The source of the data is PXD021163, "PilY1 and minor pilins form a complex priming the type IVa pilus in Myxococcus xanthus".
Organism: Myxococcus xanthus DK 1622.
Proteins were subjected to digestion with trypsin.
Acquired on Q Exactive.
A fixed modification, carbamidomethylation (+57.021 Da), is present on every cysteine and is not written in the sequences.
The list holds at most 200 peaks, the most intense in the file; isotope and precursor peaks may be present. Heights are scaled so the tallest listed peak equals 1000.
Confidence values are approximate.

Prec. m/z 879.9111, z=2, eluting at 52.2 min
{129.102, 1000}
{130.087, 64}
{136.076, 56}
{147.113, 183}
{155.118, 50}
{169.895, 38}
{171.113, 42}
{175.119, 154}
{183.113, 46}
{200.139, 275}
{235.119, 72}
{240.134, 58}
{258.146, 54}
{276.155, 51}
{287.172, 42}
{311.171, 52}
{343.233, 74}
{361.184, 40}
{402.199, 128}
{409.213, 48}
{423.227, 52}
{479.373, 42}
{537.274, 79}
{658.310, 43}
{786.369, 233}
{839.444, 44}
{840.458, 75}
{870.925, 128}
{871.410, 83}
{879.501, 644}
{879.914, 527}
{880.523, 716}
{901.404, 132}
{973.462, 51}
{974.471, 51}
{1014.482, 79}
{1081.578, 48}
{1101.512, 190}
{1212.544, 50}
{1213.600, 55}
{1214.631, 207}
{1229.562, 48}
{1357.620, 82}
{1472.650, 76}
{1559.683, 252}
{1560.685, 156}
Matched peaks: 147.113 -> y1 | 276.155 -> y2 | 423.227 -> y3 | 786.369 -> y6 | 901.404 -> y7 | 1014.482 -> y8 | 1101.512 -> y9 | 1229.562 -> y10 | 1357.620 -> y12 | 1472.650 -> y13 | 1559.683 -> y14 | 200.139 -> b2 | 287.172 -> b3 | 402.199 -> b4 | 658.310 -> b7 | 973.462 -> b10 | 129.102 -> y1-H2O | 130.087 -> y1-NH3 | 258.146 -> y2-H2O | 1212.544 -> y10-NH3 | 183.113 -> b2-NH3 | 870.925 -> precursor-H2O++ | 871.410 -> precursor-NH3++ | 879.914 -> precursor++ | 974.471 -> b10 isotope | 1560.685 -> y14 isotope
Assignment: AKSDGAQSLDFSEFEK
Estimated probability: 99%
Alternative assignments: n/a
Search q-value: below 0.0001 | From protein: Phospho-2-dehydro-3-deoxyheptonate aldolase (aroF, Q1CZH7) | Residues: 306-321 | Taxon: Myxococcus xanthus | Stretches of unproven order: A1-K2, G5-A6, F11-E13